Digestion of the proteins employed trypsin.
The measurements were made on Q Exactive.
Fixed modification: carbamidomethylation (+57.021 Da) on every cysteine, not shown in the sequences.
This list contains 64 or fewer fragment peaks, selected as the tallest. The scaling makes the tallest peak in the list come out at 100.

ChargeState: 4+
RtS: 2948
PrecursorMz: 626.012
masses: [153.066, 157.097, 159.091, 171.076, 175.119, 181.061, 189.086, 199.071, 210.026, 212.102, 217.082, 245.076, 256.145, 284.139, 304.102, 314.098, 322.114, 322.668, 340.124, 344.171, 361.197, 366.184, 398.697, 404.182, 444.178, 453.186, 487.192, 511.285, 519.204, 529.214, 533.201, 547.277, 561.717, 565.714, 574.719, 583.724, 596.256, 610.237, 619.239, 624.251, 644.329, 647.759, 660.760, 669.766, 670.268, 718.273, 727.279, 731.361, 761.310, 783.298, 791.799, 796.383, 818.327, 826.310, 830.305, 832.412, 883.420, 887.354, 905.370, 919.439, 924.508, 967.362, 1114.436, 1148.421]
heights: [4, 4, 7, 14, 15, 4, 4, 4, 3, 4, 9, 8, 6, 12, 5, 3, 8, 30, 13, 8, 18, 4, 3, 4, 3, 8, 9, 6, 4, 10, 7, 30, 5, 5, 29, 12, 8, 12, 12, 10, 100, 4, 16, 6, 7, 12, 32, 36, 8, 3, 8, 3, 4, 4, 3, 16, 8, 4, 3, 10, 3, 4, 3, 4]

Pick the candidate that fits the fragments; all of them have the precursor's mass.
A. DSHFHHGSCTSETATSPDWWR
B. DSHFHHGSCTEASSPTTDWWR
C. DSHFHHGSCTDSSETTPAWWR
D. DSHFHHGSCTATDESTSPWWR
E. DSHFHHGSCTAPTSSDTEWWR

The peptide is DSHFHHGSCTATDESTSPWWR (D). The number of matched b and y ions is 12 for A, 13 for B, 12 for C, 22 for D and 13 for E.

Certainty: very high
Identified fragments:
175.12 y1
361.20 y2
547.28 y3
644.33 y4
322.67 y4^2
731.36 y5
366.18 y5^2
832.41 y6
919.44 y7
340.12 b3
487.19 b4
624.25 b5
761.31 b6
818.33 b7
905.37 b8
453.19 b8^2
533.20 b9^2
583.72 b10^2
619.24 b11^2
669.77 b12^2
727.28 b13^2
791.80 b14^2
344.17 y2-NH3
322.11 b3-H2O
887.35 b8-H2O
444.18 b8-H2O^2
1148.42 b10-H2O
574.72 b10-H2O^2
610.24 b11-H2O^2
660.76 b12-H2O^2
718.27 b13-H2O^2
826.31 b15-H2O^2
596.26 a5
171.08 internal ST-H2O
189.09 internal ST
199.07 internal TD-H2O
217.08 internal TD
245.08 internal DE
256.15 internal PW-CO
284.14 internal PW
159.09 immonium W
670.27 b12^2 13C